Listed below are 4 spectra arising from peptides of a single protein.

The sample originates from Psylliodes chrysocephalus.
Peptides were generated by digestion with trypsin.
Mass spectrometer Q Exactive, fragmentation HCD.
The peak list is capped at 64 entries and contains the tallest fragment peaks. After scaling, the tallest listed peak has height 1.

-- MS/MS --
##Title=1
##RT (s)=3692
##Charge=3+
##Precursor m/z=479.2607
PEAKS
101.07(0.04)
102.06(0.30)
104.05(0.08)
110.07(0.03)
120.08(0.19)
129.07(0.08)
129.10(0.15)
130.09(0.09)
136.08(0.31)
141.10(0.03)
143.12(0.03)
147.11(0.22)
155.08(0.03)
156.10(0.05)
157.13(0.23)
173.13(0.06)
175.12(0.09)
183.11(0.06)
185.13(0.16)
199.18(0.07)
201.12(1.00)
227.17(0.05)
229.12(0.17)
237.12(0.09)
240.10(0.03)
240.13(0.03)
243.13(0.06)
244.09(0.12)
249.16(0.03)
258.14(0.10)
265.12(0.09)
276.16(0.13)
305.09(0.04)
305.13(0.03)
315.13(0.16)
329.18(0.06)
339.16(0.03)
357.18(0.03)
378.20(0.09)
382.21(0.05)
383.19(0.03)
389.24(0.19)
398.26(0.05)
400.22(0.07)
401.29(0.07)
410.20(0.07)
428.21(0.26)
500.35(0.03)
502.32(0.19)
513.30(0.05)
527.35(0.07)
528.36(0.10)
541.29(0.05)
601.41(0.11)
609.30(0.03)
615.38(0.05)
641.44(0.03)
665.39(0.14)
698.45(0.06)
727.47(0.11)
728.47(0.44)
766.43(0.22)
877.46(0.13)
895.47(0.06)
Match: LAGADIETYLLEK
P(correct): 0.99
Explained peaks:
147.11  y1
276.16  y2
389.24  y3
502.32  y4
665.39  y5
766.43  y6
895.47  y7
185.13  b2
428.21  b5
541.29  b6
129.10  y1-H2O
130.09  y1-NH3
258.14  y2-H2O
877.46  y7-H2O
410.20  b5-H2O
157.13  a2
400.22  a5
513.30  a6
244.09  int GAD
315.13  int AGAD
357.18  int GADI
378.20  int TYL
102.06  immonium E
136.08  immonium Y

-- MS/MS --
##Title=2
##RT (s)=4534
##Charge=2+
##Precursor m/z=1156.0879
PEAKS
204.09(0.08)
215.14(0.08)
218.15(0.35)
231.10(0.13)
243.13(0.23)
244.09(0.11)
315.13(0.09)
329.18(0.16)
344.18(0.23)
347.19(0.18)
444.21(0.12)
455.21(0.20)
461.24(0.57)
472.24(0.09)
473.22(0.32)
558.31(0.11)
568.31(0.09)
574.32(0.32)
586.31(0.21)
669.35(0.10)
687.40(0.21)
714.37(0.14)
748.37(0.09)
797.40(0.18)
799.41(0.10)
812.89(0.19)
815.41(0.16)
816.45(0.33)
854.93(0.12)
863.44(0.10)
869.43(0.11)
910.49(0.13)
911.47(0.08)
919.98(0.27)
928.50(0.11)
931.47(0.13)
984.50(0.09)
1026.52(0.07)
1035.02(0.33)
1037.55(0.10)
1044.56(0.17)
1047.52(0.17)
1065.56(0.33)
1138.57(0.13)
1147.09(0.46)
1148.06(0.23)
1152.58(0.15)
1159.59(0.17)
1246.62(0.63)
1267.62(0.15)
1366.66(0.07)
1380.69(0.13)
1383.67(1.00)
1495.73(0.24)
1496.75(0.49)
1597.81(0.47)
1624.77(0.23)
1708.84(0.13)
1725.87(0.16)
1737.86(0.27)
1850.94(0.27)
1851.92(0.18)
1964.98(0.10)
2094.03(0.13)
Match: LETELQTLHSDLDELLNEAK
P(correct): 0.99
Explained peaks:
218.15  y2
347.19  y3
461.24  y4
574.32  y5
687.40  y6
816.45  y7
931.47  y8
1044.56  y9
1159.59  y10
1246.62  y11
1383.67  y12
1496.75  y13
1597.81  y14
799.41  y14++
1725.87  y15
863.44  y15++
919.98  y16++
984.50  y17++
1035.02  y18++
243.13  b2
344.18  b3
473.22  b4
586.31  b5
714.37  b6
815.41  b7
928.50  b8
1065.56  b9
1152.58  b10
1267.62  b11
1495.73  b13
748.37  b13++
1624.77  b14
812.89  b14++
1737.86  b15
869.43  b15++
1850.94  b16
1964.98  b17
2094.03  b18
1047.52  b18++
329.18  y3-H2O
444.21  y4-NH3
1366.66  y12-NH3
1708.84  y15-NH3
854.93  y15-NH3++
1026.52  y18-NH3++
455.21  b4-H2O
797.40  b7-H2O
910.49  b8-H2O
911.47  b8-NH3
215.14  a2
558.31  a5
1147.09  precursor-H2O++
231.10  int ET
244.09  int NE
315.13  int NEA
472.24  int TELQ

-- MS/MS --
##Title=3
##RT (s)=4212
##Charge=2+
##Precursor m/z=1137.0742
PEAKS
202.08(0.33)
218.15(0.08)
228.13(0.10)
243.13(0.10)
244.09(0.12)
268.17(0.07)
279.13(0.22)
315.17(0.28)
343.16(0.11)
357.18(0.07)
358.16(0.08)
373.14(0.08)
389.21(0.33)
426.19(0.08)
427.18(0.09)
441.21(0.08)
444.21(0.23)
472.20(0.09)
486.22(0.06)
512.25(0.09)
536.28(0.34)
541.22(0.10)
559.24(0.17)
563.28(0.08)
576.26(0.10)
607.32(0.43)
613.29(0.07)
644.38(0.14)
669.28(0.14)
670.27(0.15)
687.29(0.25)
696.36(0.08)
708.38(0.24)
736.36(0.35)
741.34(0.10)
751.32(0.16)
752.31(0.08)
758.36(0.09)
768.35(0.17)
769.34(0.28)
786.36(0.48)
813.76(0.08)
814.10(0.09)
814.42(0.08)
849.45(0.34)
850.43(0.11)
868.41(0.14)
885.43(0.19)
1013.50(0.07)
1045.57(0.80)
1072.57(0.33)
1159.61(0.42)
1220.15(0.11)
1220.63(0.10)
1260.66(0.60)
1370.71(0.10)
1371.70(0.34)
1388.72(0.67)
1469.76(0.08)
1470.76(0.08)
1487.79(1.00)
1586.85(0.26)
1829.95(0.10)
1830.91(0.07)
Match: SNLEDQVVQTNPVLEAFGNAK
P(correct): 0.99
Explained peaks:
218.15  y2
389.21  y4
536.28  y5
607.32  y6
736.36  y7
849.45  y8
1045.57  y10
1159.61  y11
1260.66  y12
1388.72  y13
1487.79  y14
1586.85  y15
1829.95  y17
202.08  b2
315.17  b3
444.21  b4
559.24  b5
687.29  b6
786.36  b7
885.43  b8
1013.50  b9
1370.71  y13-H2O
1371.70  y13-NH3
1469.76  y14-H2O
1470.76  y14-NH3
427.18  b4-NH3
541.22  b5-H2O
669.28  b6-H2O
670.27  b6-NH3
768.35  b7-H2O
769.34  b7-NH3
868.41  b8-NH3
758.36  a7
228.13  int NL
243.13  int LE
244.09  int DQ
343.16  int DQV
357.18  int NLE
358.16  int LED
373.14  int EDQ
472.20  int NLED
486.22  int LEDQ

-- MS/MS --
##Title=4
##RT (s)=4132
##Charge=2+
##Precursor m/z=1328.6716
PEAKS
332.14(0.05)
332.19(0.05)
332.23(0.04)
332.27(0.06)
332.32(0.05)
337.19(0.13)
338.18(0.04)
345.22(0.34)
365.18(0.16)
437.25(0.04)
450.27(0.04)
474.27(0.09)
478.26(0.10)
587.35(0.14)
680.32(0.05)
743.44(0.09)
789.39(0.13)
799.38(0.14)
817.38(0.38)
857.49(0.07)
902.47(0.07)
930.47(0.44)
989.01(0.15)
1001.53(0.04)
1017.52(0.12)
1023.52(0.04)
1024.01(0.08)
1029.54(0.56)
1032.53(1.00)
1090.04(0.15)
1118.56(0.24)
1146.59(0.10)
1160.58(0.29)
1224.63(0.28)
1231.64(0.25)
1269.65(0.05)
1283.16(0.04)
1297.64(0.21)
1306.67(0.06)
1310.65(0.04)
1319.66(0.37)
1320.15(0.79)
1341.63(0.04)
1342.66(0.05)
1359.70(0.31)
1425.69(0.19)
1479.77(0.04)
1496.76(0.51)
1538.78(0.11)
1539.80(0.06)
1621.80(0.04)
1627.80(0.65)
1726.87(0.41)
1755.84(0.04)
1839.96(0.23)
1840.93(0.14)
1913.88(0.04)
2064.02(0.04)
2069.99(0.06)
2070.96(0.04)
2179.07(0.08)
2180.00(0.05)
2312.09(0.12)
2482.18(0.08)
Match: [-17.0265]-QPGVIDSHLVMHQLTC[+57.0215]NGVLEGIR
P(correct): 0.99
Explained peaks:
345.22  y3
474.27  y4
587.35  y5
743.44  y7
857.49  y8
1017.52  y9
1118.56  y10
1231.64  y11
1359.70  y12
1496.76  y13
1627.80  y14
1726.87  y15
1839.96  y16
989.01  y17++
1032.53  y18++
2179.07  y19
1090.04  y19++
1146.59  y20++
1224.63  y22++
365.18  b4
478.26  b5
680.32  b7
817.38  b8
930.47  b9
1029.54  b10
1160.58  b11
1297.64  b12
1425.69  b13
1538.78  b14
2069.99  b19
1342.66  y12-NH3
1023.52  y18-H2O++
1024.01  y18-NH3++
799.38  b8-H2O
1621.80  b15-H2O
337.19  a4
450.27  a5
789.39  a8
902.47  a9
1269.65  a12
1319.66  precursor-H2O++
1320.15  precursor-NH3++
338.18  int SHL
437.25  int SHLV

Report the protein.
Myosin heavy chain, muscle (PSYICH_LOCUS1747, A0A9P0CBR1).